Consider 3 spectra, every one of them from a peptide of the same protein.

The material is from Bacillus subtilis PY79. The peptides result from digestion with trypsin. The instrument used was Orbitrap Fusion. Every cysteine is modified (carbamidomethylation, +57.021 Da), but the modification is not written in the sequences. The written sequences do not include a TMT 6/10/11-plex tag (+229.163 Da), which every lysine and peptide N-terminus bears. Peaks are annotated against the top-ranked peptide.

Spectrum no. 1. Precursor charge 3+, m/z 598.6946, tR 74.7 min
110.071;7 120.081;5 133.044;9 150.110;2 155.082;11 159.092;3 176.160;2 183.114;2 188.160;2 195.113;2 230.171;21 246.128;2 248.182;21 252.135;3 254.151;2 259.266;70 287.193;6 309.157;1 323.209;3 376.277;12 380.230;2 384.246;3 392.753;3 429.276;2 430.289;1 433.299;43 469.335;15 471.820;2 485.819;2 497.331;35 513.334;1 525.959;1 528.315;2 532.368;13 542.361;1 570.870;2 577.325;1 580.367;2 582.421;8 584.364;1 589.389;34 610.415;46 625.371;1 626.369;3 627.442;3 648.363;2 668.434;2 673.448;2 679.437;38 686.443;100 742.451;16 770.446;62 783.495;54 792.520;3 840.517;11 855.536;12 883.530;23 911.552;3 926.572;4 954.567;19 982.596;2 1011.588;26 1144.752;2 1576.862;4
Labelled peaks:
y1 +K: 376.277
y2 +G: 433.299
y3 +V: 532.368
y4 +G: 589.389
y5 +P: 686.443
y6 +P: 783.495
y7 +G: 840.517
y8 +A: 911.552
b1 +G: 287.193
b2 +P: 384.246
b3 +I: 497.331
b4 +L: 610.415
b5 +C: 770.446
b6 +L: 883.530
b7 +A: 954.567
b8 +G: 1011.588
a3: 469.335
a4: 582.421
a5: 742.451
a6: 855.536
a7: 926.572
internal GP: 155.082
internal PP: 195.113
internal GPP: 252.135
internal PGV: 254.151
internal GPPG: 309.157
imm. C(cam): 133.044
whole tag: 230.171
Ranking:
* GPILCLAGPPGVGK - 0.99

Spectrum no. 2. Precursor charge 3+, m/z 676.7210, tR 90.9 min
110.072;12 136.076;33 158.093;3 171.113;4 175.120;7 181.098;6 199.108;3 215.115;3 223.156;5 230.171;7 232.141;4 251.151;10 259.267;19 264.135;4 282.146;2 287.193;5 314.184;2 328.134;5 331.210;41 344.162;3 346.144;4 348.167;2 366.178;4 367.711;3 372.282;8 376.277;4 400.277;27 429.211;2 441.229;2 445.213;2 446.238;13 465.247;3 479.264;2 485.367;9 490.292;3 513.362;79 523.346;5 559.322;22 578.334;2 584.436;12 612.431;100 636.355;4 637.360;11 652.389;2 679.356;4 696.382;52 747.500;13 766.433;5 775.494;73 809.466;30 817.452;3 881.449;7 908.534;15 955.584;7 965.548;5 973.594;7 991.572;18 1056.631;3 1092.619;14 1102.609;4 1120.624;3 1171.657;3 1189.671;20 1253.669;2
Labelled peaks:
y1 +R: 175.120
y2 +G: 232.141
y3 +V: 331.210
y4 +D: 446.238
y5 +L: 559.322
y6 +H: 696.382
y7 +L: 809.466
y8 +V: 908.534
y11 +PTM[+15.9949]: 1253.669
b1 +G: 287.193
b2 +L: 400.277
b3 +L: 513.362
b4 +V: 612.431
b5 +Y: 775.494
b7 +PT: 973.594
b8 +M[+15.9949]: 1120.624
y1-NH3: 158.093
y2-NH3: 215.115
y3-NH3: 314.184
y4-NH3: 429.211
y6-NH3: 679.356
y9-CH4SO: 991.572
y10-CH4SO: 1092.619
y11-CH4SO: 1189.671
b7-H2O: 955.584
b8-CH4SO: 1056.631
a2: 372.282
a3: 485.367
a4: 584.436
a5: 747.500
internal PT-CO: 171.113
internal PT-H2O: 181.098
internal PT: 199.108
internal LH-CO: 223.156
internal LH: 251.151
internal PTM[+15.9949]-H2O: 328.134
internal PTM[+15.9949]: 346.144
internal HLD: 366.178
internal PTM[+15.9949]V: 445.213
internal HLDV: 465.247
internal LHLD: 479.264
imm. H: 110.072
imm. Y: 136.076
whole tag: 230.171
Ranking:
* GLLVYPTM[+15.9949]VLHLDVGR - 0.99

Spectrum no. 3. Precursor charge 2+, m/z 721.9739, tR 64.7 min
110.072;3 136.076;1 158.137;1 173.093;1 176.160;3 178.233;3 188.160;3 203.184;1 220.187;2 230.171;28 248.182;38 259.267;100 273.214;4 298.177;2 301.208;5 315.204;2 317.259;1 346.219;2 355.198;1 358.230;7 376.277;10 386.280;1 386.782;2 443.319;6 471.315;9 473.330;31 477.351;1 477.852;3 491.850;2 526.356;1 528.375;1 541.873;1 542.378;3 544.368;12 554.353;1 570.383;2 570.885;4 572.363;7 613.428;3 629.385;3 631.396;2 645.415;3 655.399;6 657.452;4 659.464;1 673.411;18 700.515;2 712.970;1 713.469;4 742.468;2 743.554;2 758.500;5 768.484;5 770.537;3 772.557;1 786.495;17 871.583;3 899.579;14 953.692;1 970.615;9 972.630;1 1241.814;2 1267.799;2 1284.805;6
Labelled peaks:
y1 +K: 376.277
y2 +P: 473.330
y3 +A: 544.368
y4 +I: 657.452
y5 +I: 770.537
y6 +T: 871.583
y7 +T: 972.630
b1 +A: 301.208
b2 +G: 358.230
b3 +L: 471.315
b4 +T: 572.363
b5 +T: 673.411
b6 +I: 786.495
b7 +I: 899.579
b8 +A: 970.615
y3-H2O: 526.356
b4-H2O: 554.353
b5-H2O: 655.399
b6-H2O: 768.484
a1: 273.214
a3: 443.319
a5: 645.415
a6: 758.500
parent-H2O^2+: 712.970
whole tag: 230.171
Ranking:
* AGLTTIIAPK - 0.99

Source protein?
Lon protease 1 (lon1, P37945).

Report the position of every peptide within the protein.
GLLVYPTMVLHLDVGR (16-31), GPILCLAGPPGVGK (347-360), AGLTTIIAPK (727-736).

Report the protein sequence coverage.
Residues covered: 40; residues in the protein: 774; coverage: 5%.